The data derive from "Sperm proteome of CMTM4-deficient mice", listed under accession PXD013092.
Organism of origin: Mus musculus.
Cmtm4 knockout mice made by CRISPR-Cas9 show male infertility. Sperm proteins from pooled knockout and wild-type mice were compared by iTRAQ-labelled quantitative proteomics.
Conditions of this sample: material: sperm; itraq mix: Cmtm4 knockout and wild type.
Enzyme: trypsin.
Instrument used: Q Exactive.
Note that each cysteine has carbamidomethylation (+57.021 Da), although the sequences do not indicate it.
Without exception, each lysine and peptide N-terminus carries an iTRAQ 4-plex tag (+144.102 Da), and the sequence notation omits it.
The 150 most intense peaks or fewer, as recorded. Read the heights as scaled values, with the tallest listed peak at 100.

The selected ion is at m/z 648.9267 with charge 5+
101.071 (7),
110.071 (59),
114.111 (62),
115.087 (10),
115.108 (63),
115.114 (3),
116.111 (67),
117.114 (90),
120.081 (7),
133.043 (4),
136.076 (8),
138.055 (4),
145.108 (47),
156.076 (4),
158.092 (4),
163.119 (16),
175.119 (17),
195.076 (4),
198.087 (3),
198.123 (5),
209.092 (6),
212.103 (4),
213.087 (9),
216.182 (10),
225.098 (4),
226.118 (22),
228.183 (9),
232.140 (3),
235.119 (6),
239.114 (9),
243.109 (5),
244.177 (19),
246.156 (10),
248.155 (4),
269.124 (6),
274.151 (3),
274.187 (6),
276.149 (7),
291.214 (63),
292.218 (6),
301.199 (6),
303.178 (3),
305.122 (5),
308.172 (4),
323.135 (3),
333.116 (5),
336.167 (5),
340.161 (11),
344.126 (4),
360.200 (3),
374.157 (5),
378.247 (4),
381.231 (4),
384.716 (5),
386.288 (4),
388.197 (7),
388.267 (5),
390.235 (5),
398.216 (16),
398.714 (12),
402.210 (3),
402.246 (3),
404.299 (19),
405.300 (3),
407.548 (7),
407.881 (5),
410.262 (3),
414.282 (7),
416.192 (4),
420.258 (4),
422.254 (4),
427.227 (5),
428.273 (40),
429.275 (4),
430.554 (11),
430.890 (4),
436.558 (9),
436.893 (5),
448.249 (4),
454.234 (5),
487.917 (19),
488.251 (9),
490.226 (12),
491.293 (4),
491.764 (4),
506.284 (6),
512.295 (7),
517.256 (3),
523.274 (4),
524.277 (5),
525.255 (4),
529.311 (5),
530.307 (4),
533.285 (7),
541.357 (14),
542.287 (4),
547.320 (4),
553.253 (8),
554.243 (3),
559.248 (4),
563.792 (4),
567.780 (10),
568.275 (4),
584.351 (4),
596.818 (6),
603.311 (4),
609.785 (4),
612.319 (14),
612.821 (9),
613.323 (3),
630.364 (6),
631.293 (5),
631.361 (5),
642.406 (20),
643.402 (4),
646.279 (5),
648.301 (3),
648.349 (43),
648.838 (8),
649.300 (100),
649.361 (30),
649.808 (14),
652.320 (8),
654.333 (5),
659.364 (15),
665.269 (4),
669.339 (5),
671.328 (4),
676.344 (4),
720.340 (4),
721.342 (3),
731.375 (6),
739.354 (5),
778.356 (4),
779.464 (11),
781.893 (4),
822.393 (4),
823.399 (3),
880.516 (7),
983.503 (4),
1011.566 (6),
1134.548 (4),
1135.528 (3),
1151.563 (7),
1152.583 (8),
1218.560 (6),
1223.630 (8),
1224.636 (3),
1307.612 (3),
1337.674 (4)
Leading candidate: VPGNFHVSTHSATAQPQNPDMTHTIHK, probability 99%
Modified residues: only the fixed ones | Error: -5.1 ppm | Share of listed intensity explained: 55% | Cleavages seen: 19 of 26 | Species: Mus musculus | Measured neutral mass: 3239.597 Da
Peak annotations:
101.071	imm. Q
110.071	imm. H
114.111	reporter ion
115.108	reporter ion
115.114	reporter ion
116.111	reporter ion
117.114	reporter ion
120.081	imm. F
145.108	whole tag
198.123	int(QP-CO)
212.103	int(NP)
213.087	int(PD)
216.182	a1
225.098	int(HS)
226.118	int(QP)
239.114	int(TH)
243.109	int(QN)
244.177	b1
269.124	int(PGN)
274.187	y1-NH3
291.214	y1
292.218	y1 13C
340.161	int(PQN)
344.126	int(PDM)
381.231	y5-H2O²⁺
390.235	y5²⁺
407.548	b10³⁺
407.881	b10³⁺ 13C
410.262	y2-H2O
416.192	int(PGNF)
428.273	y2
429.275	y2 13C
436.558	b11³⁺
436.893	b11³⁺ 13C
448.249	b7²⁺
491.764	b8²⁺
506.284	y7²⁺
512.295	b4
533.285	b9-H2O²⁺
541.357	y3
542.287	b9²⁺
553.253	int(PGNFH)
563.792	y8²⁺
603.311	y9-H2O²⁺
612.319	y9²⁺
612.821	y9²⁺ 13C
613.323	y9²⁺ 13C2
642.406	y4
652.320	int(PGNFHV)
654.333	b11²⁺
659.364	b5
669.339	y10²⁺
731.375	b13-H2O²⁺
779.464	y5
781.893	y12²⁺
880.516	y6
1223.630	y9
1224.636	y9 13C
1337.674	y10